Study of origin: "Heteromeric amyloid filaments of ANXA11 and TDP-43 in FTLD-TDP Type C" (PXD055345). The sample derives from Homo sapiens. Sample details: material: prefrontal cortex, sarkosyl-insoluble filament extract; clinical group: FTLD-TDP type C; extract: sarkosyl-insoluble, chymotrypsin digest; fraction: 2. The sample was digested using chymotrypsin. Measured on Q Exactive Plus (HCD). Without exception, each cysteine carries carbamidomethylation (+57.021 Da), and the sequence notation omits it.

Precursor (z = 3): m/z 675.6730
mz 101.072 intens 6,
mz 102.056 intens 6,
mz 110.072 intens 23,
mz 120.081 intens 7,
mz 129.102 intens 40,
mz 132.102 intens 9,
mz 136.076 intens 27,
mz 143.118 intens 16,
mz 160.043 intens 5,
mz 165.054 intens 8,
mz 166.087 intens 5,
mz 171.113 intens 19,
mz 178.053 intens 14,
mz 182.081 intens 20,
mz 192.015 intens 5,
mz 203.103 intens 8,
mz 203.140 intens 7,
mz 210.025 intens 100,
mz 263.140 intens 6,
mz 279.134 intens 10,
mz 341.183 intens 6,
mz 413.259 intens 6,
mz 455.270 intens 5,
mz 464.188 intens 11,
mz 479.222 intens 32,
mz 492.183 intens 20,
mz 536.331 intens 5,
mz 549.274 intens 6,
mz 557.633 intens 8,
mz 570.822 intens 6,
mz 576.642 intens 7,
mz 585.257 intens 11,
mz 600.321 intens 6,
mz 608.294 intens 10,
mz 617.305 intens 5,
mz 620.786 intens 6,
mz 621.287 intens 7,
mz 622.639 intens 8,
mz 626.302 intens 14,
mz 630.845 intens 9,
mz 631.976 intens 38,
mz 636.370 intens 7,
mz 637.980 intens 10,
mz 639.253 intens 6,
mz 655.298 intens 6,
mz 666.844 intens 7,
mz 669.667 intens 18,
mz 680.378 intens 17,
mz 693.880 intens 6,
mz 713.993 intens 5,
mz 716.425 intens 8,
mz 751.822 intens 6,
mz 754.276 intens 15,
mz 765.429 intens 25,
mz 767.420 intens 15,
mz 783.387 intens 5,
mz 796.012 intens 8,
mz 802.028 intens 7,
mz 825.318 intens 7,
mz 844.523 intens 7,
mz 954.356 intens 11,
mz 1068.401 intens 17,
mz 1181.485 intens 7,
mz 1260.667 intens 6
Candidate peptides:
#1 (pyro)-QDAGHFDAENIKKKQEAL, very strong
Elemental formula: C88H137N25O30 | Precursor error: +0.4 ppm | Matched intensity: 31% | Bond coverage: 13 of 17 | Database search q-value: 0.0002 | Protein: Spectrin alpha chain, non-erythrocytic 1 (SPTAN1, Q13813) | Observed mass: 2023.997 Da
Ions assigned:
- 132.102: y1 +L
- 203.140: y2 +A
- 716.425: y6
- 844.523: y7 +K
- 536.331: y9^2 +NI
- 636.370: y11^2 +AE
- 693.880: y12^2 +D
- 767.420: y13^2 +F
- 576.642: y15^3 +GH
- 600.321: y16^3 +A
- 492.183: b5
- 639.253: b6 +F
- 754.276: b7 +D
- 825.318: b8 +A
- 954.356: b9 +E
- 1068.401: b10 +N
- 1181.485: b11 +I
- 655.298: b12^2 +K
- 783.387: b14^2 +KK
- 464.188: a5
- 669.667: precursor-H2O^3
- 101.072: immonium Q
- 102.056: immonium E
- 110.072: immonium H
- 120.081: immonium F